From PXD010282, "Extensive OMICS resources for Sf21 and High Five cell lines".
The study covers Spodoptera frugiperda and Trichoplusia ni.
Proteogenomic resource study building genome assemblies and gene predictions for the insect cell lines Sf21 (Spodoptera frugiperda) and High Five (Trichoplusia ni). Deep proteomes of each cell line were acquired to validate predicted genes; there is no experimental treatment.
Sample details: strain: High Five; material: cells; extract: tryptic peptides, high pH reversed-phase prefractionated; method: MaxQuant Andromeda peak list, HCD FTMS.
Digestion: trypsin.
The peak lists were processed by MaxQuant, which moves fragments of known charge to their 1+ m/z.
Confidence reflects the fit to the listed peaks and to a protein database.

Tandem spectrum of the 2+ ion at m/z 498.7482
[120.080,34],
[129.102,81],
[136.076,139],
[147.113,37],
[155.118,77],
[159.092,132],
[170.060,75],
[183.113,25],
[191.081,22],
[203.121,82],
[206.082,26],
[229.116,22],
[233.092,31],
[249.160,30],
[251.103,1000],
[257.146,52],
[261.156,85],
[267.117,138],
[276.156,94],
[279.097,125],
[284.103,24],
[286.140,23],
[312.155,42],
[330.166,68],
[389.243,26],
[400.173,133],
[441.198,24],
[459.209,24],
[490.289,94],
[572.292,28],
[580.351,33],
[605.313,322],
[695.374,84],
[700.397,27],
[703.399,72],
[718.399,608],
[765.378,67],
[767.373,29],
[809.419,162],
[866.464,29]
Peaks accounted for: 147.113 = y1; 276.156 = y2; 389.243 = y3; 490.289 = y4; 605.313 = y5; 718.399 = y6; 279.097 = b2; 129.102 = y1-H2O; 700.397 = y6-H2O; 251.103 = a2; 312.155 = int. LDT-H2O; 330.166 = int. LDT; 459.209 = int. DTLE; 136.076 = imm. Y
Leading candidate: DYLDTLEK
Estimated confidence: very high
Lower-ranked matches: none found
Modifications: none; Formula: C44H69N9O17; Monoisotopic mass: 995.4811 Da; Bonds covered: 6 of 7; Observed mass: 995.482 Da; Stretches of unproven order: D1-Y2